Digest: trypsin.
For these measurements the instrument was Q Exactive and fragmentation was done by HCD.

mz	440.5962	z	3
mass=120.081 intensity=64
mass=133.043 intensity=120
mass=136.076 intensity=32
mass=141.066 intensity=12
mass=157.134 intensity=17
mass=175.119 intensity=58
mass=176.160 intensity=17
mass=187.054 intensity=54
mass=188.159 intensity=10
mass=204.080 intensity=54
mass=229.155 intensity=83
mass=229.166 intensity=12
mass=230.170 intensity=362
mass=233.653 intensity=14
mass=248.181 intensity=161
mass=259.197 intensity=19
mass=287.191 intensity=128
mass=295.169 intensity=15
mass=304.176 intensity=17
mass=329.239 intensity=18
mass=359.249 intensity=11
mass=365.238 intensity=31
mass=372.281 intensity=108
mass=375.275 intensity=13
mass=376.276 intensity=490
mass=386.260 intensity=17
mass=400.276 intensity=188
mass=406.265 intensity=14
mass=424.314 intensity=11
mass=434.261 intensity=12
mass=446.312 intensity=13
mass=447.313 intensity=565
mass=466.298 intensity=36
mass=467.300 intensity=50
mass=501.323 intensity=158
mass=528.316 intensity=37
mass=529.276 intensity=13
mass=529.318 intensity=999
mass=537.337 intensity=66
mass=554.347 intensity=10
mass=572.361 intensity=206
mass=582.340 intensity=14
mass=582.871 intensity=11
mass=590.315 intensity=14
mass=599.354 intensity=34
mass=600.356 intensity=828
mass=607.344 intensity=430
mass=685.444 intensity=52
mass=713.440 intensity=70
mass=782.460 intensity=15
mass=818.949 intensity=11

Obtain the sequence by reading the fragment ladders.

The 3+ precursor ion, m/z 440.5962, has neutral mass 1318.767 Da.

Series: y; read from: C-terminus; start: water plus a proton (19.018):
y1 376.276: +357.258 = K(+229.16)
y2 447.313: +71.037 = A
y3 607.344: +160.031 = C(+57.02)
Remainder from the last y ion to MH+: 712.43 = a gap that this step does not resolve

b ions: N-terminus first, starting mass one proton (1.007):
b1 287.191: +286.184 = G with the terminal +229.16
b2 400.276: +113.085 = L/I
b3 529.318: +129.042 = E
b4 600.356: +71.038 = A
b5 713.440: +113.084 = L/I
Last b ion to whole peptide (MH+, less water): 588.32 = a gap that this step does not resolve

This spectrum was matched to (+229.16)-GLEAIC(+57.02)AK(+229.16), which has a computed mass of 1318.768 Da. The masses do not tell L from I, so that choice is not read from the ladders.

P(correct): 0.99
Fragment annotation: C(cam) immonium (133.043) | tag ion (230.170) | a1 (259.197) | b1 (287.191) | y3++ (304.176) | y1-NH3 (359.249) | a2 (372.281) | y1 (376.276) | b2 (400.276) | y2 (447.313) | a3 (501.323) | b3 (529.318) | a4 (572.361) | b4-H2O (582.340) | y3-NH3 (590.315) | b4 (600.356) | y3 (607.344) | a5 (685.444) | b5 (713.440)